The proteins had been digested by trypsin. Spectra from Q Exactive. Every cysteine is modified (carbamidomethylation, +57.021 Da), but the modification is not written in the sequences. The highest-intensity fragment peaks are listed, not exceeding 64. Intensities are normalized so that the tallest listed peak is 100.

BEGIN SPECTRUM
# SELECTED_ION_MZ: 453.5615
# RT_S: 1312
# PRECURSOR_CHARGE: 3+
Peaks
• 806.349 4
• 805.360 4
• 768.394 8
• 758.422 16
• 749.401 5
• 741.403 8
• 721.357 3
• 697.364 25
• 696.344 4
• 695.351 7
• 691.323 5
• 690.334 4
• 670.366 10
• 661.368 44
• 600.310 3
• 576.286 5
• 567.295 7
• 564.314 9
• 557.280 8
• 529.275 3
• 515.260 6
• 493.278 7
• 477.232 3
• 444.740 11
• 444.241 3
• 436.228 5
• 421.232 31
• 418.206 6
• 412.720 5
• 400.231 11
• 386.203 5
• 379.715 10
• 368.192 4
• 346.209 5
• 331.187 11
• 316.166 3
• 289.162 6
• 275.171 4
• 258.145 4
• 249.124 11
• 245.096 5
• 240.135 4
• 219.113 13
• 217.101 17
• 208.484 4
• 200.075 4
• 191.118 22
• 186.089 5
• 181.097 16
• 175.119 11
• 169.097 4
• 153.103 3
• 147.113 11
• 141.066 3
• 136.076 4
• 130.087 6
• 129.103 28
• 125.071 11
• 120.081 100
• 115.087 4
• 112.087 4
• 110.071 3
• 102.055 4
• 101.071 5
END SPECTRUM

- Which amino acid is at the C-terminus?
  R, arginine.

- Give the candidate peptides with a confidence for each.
  FEGEKAPAEPQR - confident

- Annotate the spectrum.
  175.119 (y1+ +R), 400.231 (y3+ +PQ), 529.275 (y4+ +E), 600.310 (y5+ +A), 697.364 (y6+ +P), 768.394 (y7+ +A), 249.124 (a2+), 240.135 (internal-APA), 386.203 (internal-GEKA), 101.071 (immonium Q), 102.055 (immonium E), 112.087 (immonium R-NH3), 120.081 (immonium F)

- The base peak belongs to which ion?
  What appears at m/z 120.081 is immonium F, namely the immonium ion of phenylalanine.

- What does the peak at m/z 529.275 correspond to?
  The peak at m/z 529.275 belongs to y4+, i.e. the last 4 residues (EPQR), charge 1+.